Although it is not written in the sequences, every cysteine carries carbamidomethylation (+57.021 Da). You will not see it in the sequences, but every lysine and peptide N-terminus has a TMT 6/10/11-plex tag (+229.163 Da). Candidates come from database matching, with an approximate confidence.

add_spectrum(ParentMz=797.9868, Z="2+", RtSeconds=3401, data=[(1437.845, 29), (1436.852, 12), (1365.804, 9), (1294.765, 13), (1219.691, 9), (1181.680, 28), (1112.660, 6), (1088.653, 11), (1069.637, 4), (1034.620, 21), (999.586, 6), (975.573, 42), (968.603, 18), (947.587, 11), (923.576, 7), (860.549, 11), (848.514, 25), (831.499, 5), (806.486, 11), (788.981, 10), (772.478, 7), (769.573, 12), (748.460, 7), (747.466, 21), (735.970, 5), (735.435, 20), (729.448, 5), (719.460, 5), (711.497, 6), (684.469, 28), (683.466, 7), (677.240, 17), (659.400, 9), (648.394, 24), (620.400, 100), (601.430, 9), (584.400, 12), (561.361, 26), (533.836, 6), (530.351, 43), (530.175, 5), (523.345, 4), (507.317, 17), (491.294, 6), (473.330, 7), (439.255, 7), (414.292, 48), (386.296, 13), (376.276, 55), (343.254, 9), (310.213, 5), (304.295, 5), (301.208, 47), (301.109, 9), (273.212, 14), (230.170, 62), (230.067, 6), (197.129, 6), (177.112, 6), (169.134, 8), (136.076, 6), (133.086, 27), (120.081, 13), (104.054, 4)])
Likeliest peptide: AIFSVLDLMK - secure, 99%
Calculated mass: 1593.9570 Da
Protein: T-complex 11 like 1 (Tcp11l1, A0A8I5ZPS2)
Residues: 214-223
Taxon: Rattus norvegicus
Assigned peaks: 376.276 y1 | 507.317 y2 | 620.400 y3 | 735.435 y4 | 848.514 y5 | 947.587 y6 | 1034.620 y7 | 1181.680 y8 | 1294.765 y9 | 301.208 b1 | 414.292 b2 | 561.361 b3 | 648.394 b4 | 747.466 b5 | 860.549 b6 | 975.573 b7 | 1088.653 b8 | 1219.691 b9 | 729.448 b5-H2O | 273.212 a1 | 386.296 a2 | 788.981 precursor-H2O 2+ | 104.054 imm M | 120.081 imm F | 230.170 whole tag
Apparently also in the isolation window: QLLWGPALLVTPVLEPGK [z=3] - 530.351 y3 | 584.400 b3 | 772.478 y5 | 968.603 y7

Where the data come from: The sample material stems from Rattus norvegicus. Conditions of this sample: material: adenohypophysis; multiplexed conditions: negative control and GnRH (gonadorelin) treated. The sample was digested using trypsin. For these measurements the instrument was Q Exactive HF and fragmentation was done by HCD.